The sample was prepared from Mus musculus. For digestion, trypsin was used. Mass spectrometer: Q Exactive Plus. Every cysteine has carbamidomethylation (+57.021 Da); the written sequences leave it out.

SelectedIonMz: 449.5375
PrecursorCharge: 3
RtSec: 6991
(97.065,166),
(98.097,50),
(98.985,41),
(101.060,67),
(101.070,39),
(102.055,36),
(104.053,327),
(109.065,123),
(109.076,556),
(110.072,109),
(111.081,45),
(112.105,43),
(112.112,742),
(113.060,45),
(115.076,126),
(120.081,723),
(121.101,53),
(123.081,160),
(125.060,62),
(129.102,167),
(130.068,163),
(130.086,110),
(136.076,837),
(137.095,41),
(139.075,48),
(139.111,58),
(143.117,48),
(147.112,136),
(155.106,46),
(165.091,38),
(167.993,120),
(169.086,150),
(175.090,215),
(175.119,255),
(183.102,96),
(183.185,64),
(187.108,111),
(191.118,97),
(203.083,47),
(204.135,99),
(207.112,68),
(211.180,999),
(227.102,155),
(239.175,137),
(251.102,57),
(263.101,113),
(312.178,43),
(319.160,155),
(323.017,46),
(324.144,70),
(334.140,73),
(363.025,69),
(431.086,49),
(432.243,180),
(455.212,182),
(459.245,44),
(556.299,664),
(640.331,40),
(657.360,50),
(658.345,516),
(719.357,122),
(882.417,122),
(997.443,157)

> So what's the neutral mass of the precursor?
Neutral mass: 1345.591 Da; formula: (m/z − 1.00728) × 3.

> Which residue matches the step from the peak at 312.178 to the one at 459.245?
Delta = 147.067; match: phenylalanine (F) (residue mass 147.068).

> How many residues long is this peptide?
10 residues.

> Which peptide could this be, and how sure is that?
1) MAFDYYPFHR [high]

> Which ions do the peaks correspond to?
104.053 is M immonium | 110.072 is H immonium | 120.081 is F immonium | 136.076 is Y immonium | 175.090 is a2 | 175.119 is y1 | 203.083 is b2 | 312.178 is y2 | 334.140 is AFD internal | 459.245 is y3 | 556.299 is y4 | 719.357 is y5 | 882.417 is y6 | 997.443 is y7

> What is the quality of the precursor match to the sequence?
Taking 449.5377 as the calculated m/z, the error equals -0.5 ppm.

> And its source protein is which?
MKIAA4127 protein (Bltp3a, Q570Z6), residues 442 to 451.

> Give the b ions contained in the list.
b2.